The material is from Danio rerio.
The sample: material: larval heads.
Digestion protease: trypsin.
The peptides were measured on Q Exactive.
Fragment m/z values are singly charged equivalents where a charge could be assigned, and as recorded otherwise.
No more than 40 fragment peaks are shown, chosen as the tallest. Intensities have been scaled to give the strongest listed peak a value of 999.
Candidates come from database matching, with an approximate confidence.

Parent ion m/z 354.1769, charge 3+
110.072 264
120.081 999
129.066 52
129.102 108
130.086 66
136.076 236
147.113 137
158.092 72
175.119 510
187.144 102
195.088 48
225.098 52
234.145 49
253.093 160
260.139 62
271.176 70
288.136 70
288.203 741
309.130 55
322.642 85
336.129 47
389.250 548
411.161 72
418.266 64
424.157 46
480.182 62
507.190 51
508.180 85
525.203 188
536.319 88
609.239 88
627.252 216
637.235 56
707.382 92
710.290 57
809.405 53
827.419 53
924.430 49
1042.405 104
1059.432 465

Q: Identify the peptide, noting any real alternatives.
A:
1. TDHGNFTIR 0.99

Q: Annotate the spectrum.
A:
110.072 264 immonium H
120.081 999 immonium F
129.066 52 ?
129.102 108 ?
130.086 66 ?
136.076 236 ?
147.113 137 ?
158.092 72 y_1-NH3+
175.119 510 y_1+
187.144 102 ?
195.088 48 internal HG
225.098 52 internal DH-CO
234.145 49 ?
253.093 160 internal DH
260.139 62 ?
271.176 70 y_2-NH3+
288.136 70 ?
288.203 741 y_2+
309.130 55 internal HGN
322.642 85 ?
336.129 47 b_3-H2O+
389.250 548 y_3+
411.161 72 b_4+
418.266 64 ?
424.157 46 internal DHGN
480.182 62 ?
507.190 51 b_5-H2O+
508.180 85 b_5-NH3+
525.203 188 b_5+
536.319 88 y_4+
609.239 88 ?
627.252 216 ?
637.235 56 ?
707.382 92 y_6+
710.290 57 ?
809.405 53 ?
827.419 53 y_7-NH3+
924.430 49 ?
1042.405 104 ?
1059.432 465 ?

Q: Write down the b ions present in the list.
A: b4 and b5.